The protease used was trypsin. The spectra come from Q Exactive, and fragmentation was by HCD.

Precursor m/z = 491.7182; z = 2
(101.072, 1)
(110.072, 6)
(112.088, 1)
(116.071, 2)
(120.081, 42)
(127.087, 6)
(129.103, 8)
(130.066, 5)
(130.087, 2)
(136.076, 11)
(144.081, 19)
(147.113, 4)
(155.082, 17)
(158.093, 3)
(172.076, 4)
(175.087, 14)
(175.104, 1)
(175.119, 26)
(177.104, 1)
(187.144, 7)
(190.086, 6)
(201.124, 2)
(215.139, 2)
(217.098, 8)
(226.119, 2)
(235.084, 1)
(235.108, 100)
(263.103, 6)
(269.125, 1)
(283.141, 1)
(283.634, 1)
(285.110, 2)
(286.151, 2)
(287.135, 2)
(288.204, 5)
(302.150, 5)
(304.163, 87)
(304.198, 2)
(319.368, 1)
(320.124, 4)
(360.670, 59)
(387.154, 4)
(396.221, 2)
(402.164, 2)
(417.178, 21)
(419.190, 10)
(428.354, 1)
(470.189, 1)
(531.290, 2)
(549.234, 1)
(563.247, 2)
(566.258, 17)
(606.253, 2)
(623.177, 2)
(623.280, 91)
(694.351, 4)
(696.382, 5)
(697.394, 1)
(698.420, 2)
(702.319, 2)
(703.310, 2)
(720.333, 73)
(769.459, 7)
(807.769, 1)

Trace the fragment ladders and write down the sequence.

The precursor at m/z 491.7182 with charge 2+ has a neutral mass of 981.422 Da.

Here is the y series, read from the C-terminus and starting from water plus a proton (19.018):
y1 175.119: +156.101 = R
y2 304.163: +129.044 = E
y3 419.190: +115.027 = D
y4 566.258: +147.068 = F
y5 623.280: +57.022 = G
y6 720.333: +97.053 = P
Going from the last y ion to the whole peptide (MH+): 262.10 = a mass that would fit D + F, or M + M

b fragments, read from the N-terminus, starting with one proton (1.007):
b2 263.103: +262.096 = a mass that would fit D + F, or M + M
b4 417.178: +154.075 = a mass that would fit G + P

These singly charged ions give only part of the sequence: <262.096>PGFDER.

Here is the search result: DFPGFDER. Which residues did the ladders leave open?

- DF: calculated 262.095, observed 262.096
Peptide mass: 981.419 Da (calculated).

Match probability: 99%
Peak labels: y1 = 175.119, y2 = 304.163, y3 = 419.190, y4 = 566.258, y4^2 = 283.634, y5 = 623.280, y6 = 720.333, y6^2 = 360.670, b2 = 263.103, b4 = 417.178, y1-NH3 = 158.093, y2-H2O = 286.151, y2-NH3 = 287.135, y3-NH3 = 402.164, y4-NH3 = 549.234, y5-NH3 = 606.253, y6-H2O = 702.319, y6-NH3 = 703.310, a2 = 235.108, internal-PG-CO = 127.087, internal-PG = 155.082, internal-FPG = 302.150, internal-GFD = 320.124, imm. R-NH3 = 112.088, imm. F = 120.081